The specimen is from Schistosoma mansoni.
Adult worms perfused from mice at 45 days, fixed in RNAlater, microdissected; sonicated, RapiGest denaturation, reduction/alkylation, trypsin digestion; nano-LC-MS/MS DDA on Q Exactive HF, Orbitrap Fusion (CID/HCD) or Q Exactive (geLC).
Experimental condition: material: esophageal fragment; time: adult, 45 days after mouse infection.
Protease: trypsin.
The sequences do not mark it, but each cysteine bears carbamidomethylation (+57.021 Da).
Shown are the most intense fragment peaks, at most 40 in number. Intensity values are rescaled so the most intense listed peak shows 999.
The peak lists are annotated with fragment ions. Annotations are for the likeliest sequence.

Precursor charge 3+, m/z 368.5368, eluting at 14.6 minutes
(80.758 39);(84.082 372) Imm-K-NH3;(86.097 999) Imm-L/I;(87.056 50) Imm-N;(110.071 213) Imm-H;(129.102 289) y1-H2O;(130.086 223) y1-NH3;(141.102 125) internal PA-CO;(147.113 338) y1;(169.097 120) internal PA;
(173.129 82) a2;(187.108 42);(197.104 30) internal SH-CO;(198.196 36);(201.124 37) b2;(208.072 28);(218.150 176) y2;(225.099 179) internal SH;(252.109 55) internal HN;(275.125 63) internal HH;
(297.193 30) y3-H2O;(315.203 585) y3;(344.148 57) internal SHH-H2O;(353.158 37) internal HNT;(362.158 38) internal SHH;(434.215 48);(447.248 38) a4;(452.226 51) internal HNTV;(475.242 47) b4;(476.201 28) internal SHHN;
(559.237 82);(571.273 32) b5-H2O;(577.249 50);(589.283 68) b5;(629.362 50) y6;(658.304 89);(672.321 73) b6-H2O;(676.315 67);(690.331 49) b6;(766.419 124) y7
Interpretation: LSHHNTVPAK
P(correct): 99%
Other candidates: -
Calculated mass: 1102.5883 Da | Backbone bonds with an ion: 8 of 9 | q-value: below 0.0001 | Precursor neutral mass: 1102.589 Da